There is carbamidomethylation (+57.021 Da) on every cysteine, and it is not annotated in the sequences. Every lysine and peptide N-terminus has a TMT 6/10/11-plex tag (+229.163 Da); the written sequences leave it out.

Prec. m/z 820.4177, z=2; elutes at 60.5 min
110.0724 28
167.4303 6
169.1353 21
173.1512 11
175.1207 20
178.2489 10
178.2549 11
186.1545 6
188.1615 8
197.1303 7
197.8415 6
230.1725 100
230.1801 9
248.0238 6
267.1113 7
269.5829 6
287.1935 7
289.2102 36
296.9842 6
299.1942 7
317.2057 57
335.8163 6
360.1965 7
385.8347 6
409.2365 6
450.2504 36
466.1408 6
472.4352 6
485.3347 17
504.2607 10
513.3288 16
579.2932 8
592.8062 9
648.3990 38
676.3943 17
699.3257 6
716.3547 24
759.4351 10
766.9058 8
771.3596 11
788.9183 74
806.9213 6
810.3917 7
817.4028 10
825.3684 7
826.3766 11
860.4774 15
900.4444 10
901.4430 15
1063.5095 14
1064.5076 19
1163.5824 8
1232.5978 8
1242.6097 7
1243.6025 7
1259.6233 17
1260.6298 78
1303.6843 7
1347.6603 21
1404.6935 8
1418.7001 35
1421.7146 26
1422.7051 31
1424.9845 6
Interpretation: SPVYM(ox)THEGFAR
Estimated probability: 0.99
Runners-up: none in contention
Formula: C70[13C]4H111N18[15N]O21S | Mass error: +11.0 ppm | Explained intensity: 46% | Bond coverage: 8 of 11 | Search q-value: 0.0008 | Protein match: Transcriptional regulator, Crp/Fnr family (Dhaf_1507, B8FP34) | Measured neutral mass: 1638.821 Da | Order not shown by the fragments: P2-V3, G9-A11
Peak annotations: 110.0724: imm(H), 175.1207: y1, 230.1725: tag ion, 289.2102: a1, 317.2057: b1, 360.1965: internal-PVY, 450.2504: y4, 485.3347: a3, 513.3288: b3, 579.2932: y5, 648.3990: a4, 676.3943: b4, 699.3257: y6-NH3, 716.3547: y6, 759.4351: b5-CH4SO, 817.4028: y7, 860.4774: b6-CH4SO, 900.4444: y8-CH4SO, 1063.5095: y9-CH4SO, 1259.6233: y11-CH4SO

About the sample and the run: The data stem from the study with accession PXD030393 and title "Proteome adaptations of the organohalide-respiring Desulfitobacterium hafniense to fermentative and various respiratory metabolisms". The sample was sourced from Desulfitobacterium hafniense DCB-2. Sample details: strain: DCB-2; material: cells; extract: OFF-Gel peptide fraction; fraction: 09. Enzyme: trypsin. Fragmentation by HCD; spectra measured on Orbitrap Fusion Lumos.